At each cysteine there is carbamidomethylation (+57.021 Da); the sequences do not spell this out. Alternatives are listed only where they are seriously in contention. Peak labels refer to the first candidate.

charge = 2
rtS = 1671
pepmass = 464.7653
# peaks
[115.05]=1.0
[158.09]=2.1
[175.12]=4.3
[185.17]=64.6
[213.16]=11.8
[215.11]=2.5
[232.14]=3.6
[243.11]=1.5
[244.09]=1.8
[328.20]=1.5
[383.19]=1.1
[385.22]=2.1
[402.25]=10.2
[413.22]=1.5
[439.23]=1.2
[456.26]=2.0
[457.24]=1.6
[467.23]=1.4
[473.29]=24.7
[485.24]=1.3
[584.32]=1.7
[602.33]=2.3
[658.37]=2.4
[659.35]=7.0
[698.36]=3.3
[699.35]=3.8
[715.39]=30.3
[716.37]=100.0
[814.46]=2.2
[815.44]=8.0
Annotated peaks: {"y1": 175.12, "y2": 232.14, "y4": 402.25, "y5": 473.29, "y6": 602.33, "y7": 659.35, "y8": 716.37, "y9": 815.44, "b2": 213.16, "y1-NH3": 158.09, "y2-NH3": 215.11, "y3-NH3": 328.20, "y4-NH3": 385.22, "y8-NH3": 699.35, "a2": 185.17, "p-NH3²⁺": 456.26, "internal GG": 115.05, "internal GGQ(+0.98)": 244.09}
Peptide candidates:
1) LVGGQ(+0.98)AGLGR [0.99]
Precursor mass error: +2.4 ppm; Matched intensity: 84%; Observed mass: 927.516 Da; Residues whose order the peaks leave open: G7-L8

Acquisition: The biological source of the sample is Homo sapiens. Proteins were subjected to digestion with trypsin. Fragmentation by HCD.